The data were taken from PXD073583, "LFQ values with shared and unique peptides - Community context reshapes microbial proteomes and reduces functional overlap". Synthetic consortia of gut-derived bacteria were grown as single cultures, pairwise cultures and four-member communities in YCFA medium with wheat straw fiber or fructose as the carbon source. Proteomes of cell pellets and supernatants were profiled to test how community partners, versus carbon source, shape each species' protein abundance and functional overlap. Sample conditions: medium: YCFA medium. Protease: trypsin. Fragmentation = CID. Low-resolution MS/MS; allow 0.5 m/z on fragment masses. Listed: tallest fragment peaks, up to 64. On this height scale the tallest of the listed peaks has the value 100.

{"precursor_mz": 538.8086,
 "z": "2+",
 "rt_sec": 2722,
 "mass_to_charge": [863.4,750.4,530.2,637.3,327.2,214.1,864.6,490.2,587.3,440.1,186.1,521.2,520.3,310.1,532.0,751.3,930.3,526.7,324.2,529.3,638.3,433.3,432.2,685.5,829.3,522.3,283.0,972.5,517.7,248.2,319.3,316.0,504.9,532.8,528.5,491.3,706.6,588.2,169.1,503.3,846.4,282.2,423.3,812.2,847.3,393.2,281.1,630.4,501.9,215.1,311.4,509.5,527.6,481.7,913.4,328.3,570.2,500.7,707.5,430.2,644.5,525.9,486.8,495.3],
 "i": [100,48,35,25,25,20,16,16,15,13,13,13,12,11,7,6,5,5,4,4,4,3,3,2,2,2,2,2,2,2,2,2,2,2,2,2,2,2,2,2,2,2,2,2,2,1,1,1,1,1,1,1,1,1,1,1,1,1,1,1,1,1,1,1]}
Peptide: NVIIFGNATK
Chance of being right: 99%
Monoisotopic mass: 1075.6026 Da; Mass error: +0.0 ppm; Matched intensity: 78%; Bonds covered: 7 of 9; Taxon: Butyrivibrio fibrisolvens; Measured neutral mass: 1075.603 Da
Identified fragments:
186.1: a(2)
214.1: b(2)
310.1: b(3)-NH3
327.2: b(3)
432.2: y(8)++
433.3: y(4)
440.1: b(4)
490.2: y(5)
491.3: y(5) 13C
530.2: precursor-H2O++
587.3: b(5)
588.2: b(5) 13C
637.3: y(6)
638.3: y(6) 13C
750.4: y(7)
751.3: y(7) 13C
829.3: b(8)
863.4: y(8)
864.6: y(8) 13C
930.3: b(9)